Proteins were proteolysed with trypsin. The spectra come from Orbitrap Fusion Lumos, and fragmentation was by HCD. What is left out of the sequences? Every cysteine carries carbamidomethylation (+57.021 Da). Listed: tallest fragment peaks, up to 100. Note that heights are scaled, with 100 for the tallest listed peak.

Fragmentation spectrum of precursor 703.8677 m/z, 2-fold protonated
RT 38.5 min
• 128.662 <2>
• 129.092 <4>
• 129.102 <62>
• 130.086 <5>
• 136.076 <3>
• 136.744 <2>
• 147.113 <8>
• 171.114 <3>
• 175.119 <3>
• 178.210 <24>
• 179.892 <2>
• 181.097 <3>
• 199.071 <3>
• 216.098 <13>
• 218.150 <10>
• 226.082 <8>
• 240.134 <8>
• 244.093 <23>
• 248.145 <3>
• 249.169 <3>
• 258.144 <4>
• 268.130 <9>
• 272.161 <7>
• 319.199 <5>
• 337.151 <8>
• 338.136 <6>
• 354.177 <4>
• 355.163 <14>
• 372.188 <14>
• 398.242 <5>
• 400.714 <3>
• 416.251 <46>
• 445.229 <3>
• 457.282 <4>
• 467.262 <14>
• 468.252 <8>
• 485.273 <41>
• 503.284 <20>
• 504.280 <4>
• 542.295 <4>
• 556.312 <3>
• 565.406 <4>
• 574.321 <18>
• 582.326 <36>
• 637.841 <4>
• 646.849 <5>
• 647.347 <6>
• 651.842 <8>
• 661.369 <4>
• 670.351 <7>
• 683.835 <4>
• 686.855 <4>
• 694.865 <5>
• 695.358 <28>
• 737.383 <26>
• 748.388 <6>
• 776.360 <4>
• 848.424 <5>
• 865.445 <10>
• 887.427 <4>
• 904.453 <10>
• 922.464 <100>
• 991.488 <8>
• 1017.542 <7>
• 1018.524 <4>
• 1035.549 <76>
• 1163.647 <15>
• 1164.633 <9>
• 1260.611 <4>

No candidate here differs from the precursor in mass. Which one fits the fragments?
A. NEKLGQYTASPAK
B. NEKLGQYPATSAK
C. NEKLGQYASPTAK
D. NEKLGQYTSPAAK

C.

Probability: 0.99
Marked peaks:
129.102 y1-H2O
130.086 y1-NH3
136.076 imm(Y)
147.113 y1
171.114 internal LG
216.098 a2
218.150 y2
226.082 b2-H2O
240.134 internal EK-H2O
244.093 b2
258.144 internal EK
319.199 y3
354.177 b3-H2O
355.163 b3-NH3
372.188 b3
398.242 y4-H2O
416.251 y4
457.282 a4
467.262 b4-H2O
485.273 b4
503.284 y5
542.295 b5
556.312 y6-H2O
574.321 y6
582.326 y11++
637.841 y12-H2O++
646.849 y12++
647.347 y12++ isotope
670.351 b6
694.865 parent-H2O++
695.358 parent-NH3++
737.383 y7
848.424 y8-NH3
865.445 y8
887.427 b8-NH3
904.453 b8
922.464 y9
991.488 b9
1017.542 y10-H2O
1018.524 y10-NH3
1035.549 y10
1163.647 y11